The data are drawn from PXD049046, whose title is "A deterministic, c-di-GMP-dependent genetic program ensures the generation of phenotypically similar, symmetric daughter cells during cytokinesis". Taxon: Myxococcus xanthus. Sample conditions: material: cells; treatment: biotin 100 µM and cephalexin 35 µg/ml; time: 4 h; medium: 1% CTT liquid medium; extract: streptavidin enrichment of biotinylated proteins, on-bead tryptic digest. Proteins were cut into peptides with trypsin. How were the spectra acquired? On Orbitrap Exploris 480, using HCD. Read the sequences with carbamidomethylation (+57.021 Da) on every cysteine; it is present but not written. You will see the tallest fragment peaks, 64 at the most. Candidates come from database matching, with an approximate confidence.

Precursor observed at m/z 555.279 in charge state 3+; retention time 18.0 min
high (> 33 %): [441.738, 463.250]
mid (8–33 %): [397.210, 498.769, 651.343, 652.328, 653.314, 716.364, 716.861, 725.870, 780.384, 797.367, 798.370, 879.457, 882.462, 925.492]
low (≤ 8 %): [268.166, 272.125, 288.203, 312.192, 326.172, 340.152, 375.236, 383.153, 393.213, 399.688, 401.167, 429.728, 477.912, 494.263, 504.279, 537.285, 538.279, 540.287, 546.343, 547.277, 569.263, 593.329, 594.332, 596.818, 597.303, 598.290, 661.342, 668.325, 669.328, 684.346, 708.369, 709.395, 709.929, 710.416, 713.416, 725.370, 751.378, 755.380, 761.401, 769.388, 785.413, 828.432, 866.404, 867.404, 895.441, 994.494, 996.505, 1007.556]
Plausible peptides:
1) TLQEGQQVEFEVTR | 90%
Modifications: none; Calculated monoisotopic mass: 1662.8213 Da; From protein: Cold-shock protein (cspB, Q9ZFK8); Protein positions: 40-53; Protein's organism: Myxococcus xanthus; Measured neutral mass: 1662.815 Da
Peak assignments:
y5(2+): 326.172
y3: 375.236
y4: 504.279
y5: 651.343
y11-H2O(2+): 652.328
y6: 780.384
b8-NH3: 867.404
y7: 879.457
Apparently also in the isolation window: EAAEPAVEPVP, 2+, precursor 554.78. Ions: b3 272.125, y3 312.192, b4 401.167, b7 668.325, b8 797.367